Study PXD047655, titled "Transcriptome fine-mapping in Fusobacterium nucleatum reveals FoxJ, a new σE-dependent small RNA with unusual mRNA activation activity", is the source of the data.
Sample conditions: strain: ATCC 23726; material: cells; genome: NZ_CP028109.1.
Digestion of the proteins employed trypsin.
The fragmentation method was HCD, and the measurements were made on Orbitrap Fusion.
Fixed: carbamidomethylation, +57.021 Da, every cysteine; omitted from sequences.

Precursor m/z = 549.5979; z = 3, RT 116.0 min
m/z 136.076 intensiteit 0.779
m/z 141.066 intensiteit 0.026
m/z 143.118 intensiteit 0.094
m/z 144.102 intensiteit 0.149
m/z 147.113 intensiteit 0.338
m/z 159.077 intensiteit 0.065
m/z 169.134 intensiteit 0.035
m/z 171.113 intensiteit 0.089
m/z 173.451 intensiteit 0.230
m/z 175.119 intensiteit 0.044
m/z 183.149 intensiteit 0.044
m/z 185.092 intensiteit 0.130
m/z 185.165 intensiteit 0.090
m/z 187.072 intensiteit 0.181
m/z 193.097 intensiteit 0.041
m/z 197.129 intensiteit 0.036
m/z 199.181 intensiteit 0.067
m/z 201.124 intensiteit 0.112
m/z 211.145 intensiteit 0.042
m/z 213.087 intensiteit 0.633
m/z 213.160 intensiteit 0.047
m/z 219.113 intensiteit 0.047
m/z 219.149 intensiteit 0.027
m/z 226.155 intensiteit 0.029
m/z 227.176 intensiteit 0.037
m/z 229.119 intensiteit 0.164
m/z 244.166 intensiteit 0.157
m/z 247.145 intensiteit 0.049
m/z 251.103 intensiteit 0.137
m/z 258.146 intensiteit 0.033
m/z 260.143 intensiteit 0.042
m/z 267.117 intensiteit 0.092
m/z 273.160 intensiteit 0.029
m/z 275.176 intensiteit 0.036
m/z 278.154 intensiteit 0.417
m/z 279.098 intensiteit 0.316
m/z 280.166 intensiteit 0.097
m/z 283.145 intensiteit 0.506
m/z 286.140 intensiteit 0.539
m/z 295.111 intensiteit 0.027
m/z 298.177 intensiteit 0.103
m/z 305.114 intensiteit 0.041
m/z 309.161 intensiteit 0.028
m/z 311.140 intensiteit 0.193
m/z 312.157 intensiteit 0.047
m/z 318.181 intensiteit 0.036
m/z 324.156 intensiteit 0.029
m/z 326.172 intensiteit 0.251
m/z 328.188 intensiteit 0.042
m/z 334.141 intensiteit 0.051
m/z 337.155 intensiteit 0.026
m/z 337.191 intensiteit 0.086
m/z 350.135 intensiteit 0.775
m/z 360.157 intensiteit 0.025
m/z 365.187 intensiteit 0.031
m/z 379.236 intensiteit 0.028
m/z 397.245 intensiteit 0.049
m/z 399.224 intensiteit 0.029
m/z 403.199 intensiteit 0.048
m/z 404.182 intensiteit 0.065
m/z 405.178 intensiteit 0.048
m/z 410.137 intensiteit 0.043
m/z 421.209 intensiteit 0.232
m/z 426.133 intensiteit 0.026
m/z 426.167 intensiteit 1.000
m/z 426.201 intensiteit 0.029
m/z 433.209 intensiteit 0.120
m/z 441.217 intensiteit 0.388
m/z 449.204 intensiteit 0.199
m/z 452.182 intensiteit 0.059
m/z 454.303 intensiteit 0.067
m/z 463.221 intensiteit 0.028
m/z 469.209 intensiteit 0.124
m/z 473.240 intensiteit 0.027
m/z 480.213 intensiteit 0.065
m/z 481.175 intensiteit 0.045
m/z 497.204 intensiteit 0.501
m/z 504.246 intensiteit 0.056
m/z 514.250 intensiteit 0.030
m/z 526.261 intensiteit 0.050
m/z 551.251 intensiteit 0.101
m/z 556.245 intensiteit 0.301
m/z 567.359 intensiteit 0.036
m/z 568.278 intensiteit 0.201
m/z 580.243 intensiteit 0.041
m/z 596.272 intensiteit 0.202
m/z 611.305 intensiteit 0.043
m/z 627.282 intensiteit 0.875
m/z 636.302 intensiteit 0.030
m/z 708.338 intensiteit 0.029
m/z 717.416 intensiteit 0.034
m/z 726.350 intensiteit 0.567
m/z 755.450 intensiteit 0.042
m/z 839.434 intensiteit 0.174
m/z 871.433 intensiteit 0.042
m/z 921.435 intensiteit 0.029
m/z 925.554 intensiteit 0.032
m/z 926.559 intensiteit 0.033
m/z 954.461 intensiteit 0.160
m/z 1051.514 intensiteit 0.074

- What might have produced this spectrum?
    FYDAVPDIVADYMK | 0.99

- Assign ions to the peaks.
  147.113 [y_1] | 278.154 [y_2] | 441.217 [y_3] | 556.245 [y_4] | 627.282 [y_5] | 726.350 [y_6] | 839.434 [y_7] | 954.461 [y_8] | 1051.514 [y_9] | 526.261 [y_9++] | 311.140 [b_2] | 426.167 [b_3] | 497.204 [b_4] | 596.272 [b_5] | 921.435 [b_8] | 260.143 [y_2-H2O] | 708.338 [y_6-H2O] | 283.145 [a_2] | 469.209 [a_4] | 568.278 [a_5] | 143.118 [int(AV-CO)] | 159.077 [int(DA-CO)] | 169.134 [int(VP-CO)] | 171.113 [int(AV)] | 185.092 [int(PD-CO)] | 185.165 [int(IV-CO)] | 187.072 [int(DA)] | 197.129 [int(VP)] | 201.124 [int(DI-CO)] | 213.087 [int(PD)] | 213.160 [int(IV)] | 229.119 [int(DI)] | 251.103 [int(YD-CO)] | 267.117 [int(YM-CO)] | 279.098 [int(YD)] | 286.140 [int(DAV)] | 295.111 [int(YM)] | 312.157 [int(VPD)] | 326.172 [int(PDI)] | 328.188 [int(DIV)] | 350.135 [int(YDA)] | 399.224 [int(DIVA)] | 410.137 [int(DYM)] | 449.204 [int(YDAV)] | 481.175 [int(ADYM)] | 611.305 [int(PDIVAD)] | 136.076 [immonium Y]

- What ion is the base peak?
  The annotation at m/z 426.167 is b_3, which stands for the first 3 residues (FYD), charge 1+.

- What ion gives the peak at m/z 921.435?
  Peak at m/z 921.435, assigned b_8: the first 8 residues (FYDAVPDI), charge 1+.

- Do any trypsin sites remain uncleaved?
  Missed cleavages: none.

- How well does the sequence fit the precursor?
  theoretical_mz=549.5972; error=+1.3 ppm.